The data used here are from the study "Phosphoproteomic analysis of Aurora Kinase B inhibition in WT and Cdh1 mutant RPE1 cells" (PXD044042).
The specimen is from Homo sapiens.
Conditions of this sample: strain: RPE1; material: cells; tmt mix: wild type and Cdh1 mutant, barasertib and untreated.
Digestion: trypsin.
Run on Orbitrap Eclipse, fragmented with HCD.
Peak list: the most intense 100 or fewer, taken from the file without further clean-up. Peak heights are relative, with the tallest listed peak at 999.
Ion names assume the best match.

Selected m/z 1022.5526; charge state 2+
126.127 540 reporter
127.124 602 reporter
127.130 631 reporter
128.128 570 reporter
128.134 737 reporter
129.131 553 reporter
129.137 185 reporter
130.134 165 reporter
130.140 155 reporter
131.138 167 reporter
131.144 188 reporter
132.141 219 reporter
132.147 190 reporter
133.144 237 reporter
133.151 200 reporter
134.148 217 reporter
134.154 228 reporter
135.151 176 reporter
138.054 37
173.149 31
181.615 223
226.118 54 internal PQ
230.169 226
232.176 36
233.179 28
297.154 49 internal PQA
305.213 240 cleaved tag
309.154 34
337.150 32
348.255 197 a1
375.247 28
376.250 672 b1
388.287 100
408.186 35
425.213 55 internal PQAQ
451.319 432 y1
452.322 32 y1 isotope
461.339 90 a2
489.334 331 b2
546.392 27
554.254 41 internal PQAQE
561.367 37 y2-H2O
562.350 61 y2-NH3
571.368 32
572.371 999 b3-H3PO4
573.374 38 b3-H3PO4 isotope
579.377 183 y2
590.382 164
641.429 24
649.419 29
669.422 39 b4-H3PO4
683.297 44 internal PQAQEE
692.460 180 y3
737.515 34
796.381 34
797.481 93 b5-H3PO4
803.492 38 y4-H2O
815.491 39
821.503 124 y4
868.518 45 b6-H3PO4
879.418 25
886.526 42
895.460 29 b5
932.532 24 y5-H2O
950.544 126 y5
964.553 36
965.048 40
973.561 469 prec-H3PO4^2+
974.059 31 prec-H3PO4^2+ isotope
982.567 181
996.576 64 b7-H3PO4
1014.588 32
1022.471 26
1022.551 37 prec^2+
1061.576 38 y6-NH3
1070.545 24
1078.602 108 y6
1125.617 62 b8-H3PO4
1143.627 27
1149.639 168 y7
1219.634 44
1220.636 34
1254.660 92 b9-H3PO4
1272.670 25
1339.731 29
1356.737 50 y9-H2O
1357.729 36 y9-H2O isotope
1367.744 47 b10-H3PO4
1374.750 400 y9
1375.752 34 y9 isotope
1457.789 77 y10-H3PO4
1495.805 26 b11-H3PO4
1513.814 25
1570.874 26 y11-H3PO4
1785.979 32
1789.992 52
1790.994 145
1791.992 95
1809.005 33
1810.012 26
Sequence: (tmtpro)-AIT(ph)PQAQEELQK(tmtpro)
Confidence in the match: very strong, 99%
Molecular formula: C74[13C]14H149N18[15N]4O30P; Error: +0.4 ppm; Matched intensity: 85%; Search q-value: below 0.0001; From protein: A-kinase anchor protein 12 (AKAP12, Q02952); Taxon: Homo sapiens; Measured neutral mass: 2043.091 Da; Order taken from the database: P4-Q5